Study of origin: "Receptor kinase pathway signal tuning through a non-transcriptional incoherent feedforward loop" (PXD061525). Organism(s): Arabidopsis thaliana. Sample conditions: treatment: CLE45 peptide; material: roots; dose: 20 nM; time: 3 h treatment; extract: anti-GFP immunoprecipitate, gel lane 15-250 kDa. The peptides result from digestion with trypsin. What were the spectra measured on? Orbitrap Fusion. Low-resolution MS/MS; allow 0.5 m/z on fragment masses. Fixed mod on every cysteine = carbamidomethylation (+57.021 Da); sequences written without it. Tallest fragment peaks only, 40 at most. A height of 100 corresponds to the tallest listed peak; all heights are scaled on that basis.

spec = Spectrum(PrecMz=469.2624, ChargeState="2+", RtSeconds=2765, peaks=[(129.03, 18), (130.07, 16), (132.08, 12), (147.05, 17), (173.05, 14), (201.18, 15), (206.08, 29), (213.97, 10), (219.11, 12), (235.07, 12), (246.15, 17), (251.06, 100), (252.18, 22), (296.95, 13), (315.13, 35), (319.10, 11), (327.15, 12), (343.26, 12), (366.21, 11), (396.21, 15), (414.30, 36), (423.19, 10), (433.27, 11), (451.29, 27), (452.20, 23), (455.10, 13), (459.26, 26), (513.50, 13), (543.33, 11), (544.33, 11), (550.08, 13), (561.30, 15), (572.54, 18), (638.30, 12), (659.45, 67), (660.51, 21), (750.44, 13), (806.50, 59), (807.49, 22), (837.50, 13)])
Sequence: MFSLNVVK
Conf.: almost certain
Modifications: none; Molecular formula: C43H72N10O11S; Calculated mass: 936.5103 Da; Precursor error: -0.0 ppm; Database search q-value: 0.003; Residues the ladder does not order: N5-V6
Fragment assignments:
a(2)	251.06
y(6)	659.45
y(7)	806.50
y(4)	459.26
y(7)+i	807.49
y(6)+i	660.51
y(1)-H2O	129.03
y(2)	246.15
y(1)	147.05
y(3)-H2O	327.15
b(3)	366.21